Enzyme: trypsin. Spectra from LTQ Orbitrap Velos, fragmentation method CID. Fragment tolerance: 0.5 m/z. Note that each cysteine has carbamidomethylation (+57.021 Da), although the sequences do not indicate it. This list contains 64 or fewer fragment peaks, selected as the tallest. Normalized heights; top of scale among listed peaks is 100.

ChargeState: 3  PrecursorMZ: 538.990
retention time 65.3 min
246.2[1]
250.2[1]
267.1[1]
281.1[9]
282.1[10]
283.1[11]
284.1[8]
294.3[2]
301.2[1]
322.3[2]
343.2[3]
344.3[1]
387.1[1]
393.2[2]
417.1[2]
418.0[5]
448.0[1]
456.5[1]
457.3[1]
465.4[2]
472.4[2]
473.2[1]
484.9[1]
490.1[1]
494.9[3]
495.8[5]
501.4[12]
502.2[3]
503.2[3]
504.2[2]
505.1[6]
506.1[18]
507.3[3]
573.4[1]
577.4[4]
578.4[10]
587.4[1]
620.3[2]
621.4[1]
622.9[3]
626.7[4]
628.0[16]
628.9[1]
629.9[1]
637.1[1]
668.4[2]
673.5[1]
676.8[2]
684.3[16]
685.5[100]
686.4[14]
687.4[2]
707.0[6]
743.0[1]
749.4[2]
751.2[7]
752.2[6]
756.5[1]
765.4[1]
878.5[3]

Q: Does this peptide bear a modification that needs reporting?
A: Yes, a SILAC label on K2, a heavy SILAC label on R12 and a heavy SILAC label on R13.

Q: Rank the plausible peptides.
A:
1. LK[+4.0251]DVLLQVDDER[+6.0201]R[+6.0201] [very high, 99%]

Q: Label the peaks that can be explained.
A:
  501.4 y12+++
  506.1 b9-H2O++
  578.4 y9++
  628.0 y10++ or b11-H2O++
  684.3 y5-H2O
  685.5 y11++

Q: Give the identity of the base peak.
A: The identity of the m/z 685.5 peak is y11++: the last 11 residues (DVLLQVDDERR), charge 2+.

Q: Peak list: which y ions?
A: y9, y11 and y12.

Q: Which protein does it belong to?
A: Myosin-9 (MYH9, P35579), residues 1844 to 1856.

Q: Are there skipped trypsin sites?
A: Zero missed sites.